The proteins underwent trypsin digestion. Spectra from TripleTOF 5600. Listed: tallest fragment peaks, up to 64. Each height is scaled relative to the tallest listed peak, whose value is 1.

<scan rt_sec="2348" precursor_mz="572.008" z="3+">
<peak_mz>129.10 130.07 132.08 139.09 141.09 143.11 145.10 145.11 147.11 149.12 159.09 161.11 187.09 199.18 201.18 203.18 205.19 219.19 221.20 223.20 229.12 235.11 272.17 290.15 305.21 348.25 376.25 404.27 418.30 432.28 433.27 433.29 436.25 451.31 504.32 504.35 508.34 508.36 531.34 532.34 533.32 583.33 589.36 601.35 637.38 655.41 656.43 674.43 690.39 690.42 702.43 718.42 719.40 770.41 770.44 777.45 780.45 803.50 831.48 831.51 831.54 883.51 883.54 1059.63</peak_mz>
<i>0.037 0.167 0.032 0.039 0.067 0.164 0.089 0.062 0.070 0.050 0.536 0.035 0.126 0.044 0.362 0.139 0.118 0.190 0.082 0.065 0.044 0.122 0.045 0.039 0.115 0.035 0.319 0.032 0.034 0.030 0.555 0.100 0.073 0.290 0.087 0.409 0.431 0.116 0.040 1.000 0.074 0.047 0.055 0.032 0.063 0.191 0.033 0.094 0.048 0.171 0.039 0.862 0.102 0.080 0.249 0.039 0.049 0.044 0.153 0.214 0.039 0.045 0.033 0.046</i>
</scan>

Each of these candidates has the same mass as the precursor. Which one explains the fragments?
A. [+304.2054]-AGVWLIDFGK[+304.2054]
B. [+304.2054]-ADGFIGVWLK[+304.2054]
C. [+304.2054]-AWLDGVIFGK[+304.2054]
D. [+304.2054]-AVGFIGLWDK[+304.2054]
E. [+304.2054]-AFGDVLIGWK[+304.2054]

Answer: A

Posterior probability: 99%
Peak labels: imm. W = 159.09, internal ID = 229.12, intact tag = 305.21, a1 = 348.25, b1 = 376.25, b2 = 433.27, y1 = 451.31, a3 = 504.35, y2 = 508.34, b3 = 532.34, y7-NH3^2 = 583.33, y3 = 655.41, a4 = 690.42, b4 = 718.42, y4 = 770.44, b5 = 831.51, y5 = 883.51, b7 = 1059.63